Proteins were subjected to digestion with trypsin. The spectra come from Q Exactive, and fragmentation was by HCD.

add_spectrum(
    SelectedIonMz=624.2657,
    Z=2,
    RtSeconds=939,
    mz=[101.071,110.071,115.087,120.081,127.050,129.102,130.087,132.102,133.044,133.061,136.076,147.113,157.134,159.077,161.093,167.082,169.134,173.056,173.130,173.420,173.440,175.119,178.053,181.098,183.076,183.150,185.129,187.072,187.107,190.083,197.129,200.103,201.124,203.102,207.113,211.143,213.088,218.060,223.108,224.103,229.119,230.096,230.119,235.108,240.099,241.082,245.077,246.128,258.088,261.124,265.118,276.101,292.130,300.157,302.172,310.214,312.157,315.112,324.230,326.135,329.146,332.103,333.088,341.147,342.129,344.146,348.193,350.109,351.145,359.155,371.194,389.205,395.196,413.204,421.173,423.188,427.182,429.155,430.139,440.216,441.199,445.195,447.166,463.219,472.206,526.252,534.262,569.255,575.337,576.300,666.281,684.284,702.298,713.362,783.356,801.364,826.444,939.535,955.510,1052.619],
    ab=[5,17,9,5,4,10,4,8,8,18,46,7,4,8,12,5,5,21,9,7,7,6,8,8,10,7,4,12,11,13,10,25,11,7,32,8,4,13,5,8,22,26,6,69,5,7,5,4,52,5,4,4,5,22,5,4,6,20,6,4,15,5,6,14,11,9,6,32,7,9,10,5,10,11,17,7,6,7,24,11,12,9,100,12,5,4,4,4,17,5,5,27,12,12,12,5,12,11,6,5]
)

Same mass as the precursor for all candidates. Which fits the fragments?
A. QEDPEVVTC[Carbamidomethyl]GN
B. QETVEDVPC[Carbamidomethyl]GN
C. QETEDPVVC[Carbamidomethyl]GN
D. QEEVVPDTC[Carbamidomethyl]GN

B, QETVEDVPC[Carbamidomethyl]GN.

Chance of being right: 0.99
Matched peaks: 133.061 -> y1, 190.083 -> y2, 447.166 -> y4, 359.155 -> b3, 702.298 -> b6, 801.364 -> b7, 173.056 -> y2-NH3, 332.103 -> y3-H2O, 333.088 -> y3-NH3, 429.155 -> y4-H2O, 430.139 -> y4-NH3, 240.099 -> b2-H2O, 241.082 -> b2-NH3, 341.147 -> b3-H2O, 342.129 -> b3-NH3, 440.216 -> b4-H2O, 441.199 -> b4-NH3, 569.255 -> b5-H2O, 684.284 -> b6-H2O, 783.356 -> b7-H2O, 101.071 -> a1, 312.157 -> int(DVP), 315.112 -> int(PC[Carbamidomethyl]G), 326.135 -> int(VED-H2O), 344.146 -> int(VED), 445.195 -> int(TVED), 133.044 -> C(cam) immonium